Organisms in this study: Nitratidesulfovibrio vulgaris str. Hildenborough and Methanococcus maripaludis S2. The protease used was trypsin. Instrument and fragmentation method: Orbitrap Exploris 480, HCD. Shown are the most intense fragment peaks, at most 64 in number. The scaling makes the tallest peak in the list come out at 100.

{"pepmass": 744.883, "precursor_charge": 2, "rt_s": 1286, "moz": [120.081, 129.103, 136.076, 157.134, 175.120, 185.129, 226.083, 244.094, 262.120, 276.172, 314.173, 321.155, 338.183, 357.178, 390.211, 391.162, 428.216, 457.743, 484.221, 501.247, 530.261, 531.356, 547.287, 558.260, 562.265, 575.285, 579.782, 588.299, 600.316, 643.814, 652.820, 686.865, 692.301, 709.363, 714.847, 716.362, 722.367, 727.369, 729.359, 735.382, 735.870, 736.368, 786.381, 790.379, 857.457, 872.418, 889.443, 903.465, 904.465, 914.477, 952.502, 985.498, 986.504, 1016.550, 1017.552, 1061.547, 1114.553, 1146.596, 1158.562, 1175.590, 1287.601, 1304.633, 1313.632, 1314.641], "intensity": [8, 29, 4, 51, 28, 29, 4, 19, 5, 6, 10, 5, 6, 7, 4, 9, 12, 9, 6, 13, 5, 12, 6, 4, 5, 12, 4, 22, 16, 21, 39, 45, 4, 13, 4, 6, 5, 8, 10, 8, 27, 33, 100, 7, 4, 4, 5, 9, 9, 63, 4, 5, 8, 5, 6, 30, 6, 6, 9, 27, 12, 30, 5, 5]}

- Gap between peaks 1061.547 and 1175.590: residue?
  The separation is 114.043, consistent with asparagine (N) at residue mass 114.043.

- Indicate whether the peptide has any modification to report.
  The answer is no.

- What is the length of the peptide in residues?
  Residue count: 12.

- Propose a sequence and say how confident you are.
  AIENFKGEVYYR (prob. 99%)

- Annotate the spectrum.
  m/z 175.12: y1
m/z 338.18: y2
m/z 501.25: y3
m/z 600.32: y4
m/z 729.36: y5
m/z 786.38: y6
m/z 914.48: y7
m/z 457.74: y7²⁺
m/z 1061.55: y8
m/z 1175.59: y9
m/z 588.30: y9²⁺
m/z 1304.63: y10
m/z 652.82: y10²⁺
m/z 709.36: y11²⁺
m/z 185.13: b2
m/z 314.17: b3
m/z 428.22: b4
m/z 575.29: b5
m/z 889.44: b8
m/z 1314.64: b11
m/z 321.16: y2-NH3
m/z 484.22: y3-NH3
m/z 1158.56: y9-NH3
m/z 579.78: y9-NH3²⁺
m/z 1287.60: y10-NH3
m/z 643.81: y10-H2O²⁺
m/z 558.26: b5-NH3
m/z 872.42: b8-NH3
m/z 157.13: a2
m/z 547.29: a5
m/z 735.87: precursor-H2O²⁺
m/z 736.37: precursor-NH3²⁺
m/z 226.08: internal EN-H2O
m/z 244.09: internal EN
m/z 262.12: internal NF
m/z 276.17: internal FK
m/z 357.18: internal IEN
m/z 391.16: internal ENF
m/z 120.08: immonium F
m/z 136.08: immonium Y

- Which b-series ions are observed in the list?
  b2, b3, b4, b5, b8 and b11.

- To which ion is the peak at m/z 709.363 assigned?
  The peak at m/z 709.363 comes from y11²⁺, that is, the last 11 residues (IENFKGEVYYR), charge 2+.

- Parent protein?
  Phosphoribosylamine--glycine ligase (purD, Q6M079, Methanococcus maripaludis), residues 412 to 423.

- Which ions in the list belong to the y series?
  y1, y2, y3, y4, y5, y6, y7, y8, y9, y10 and y11.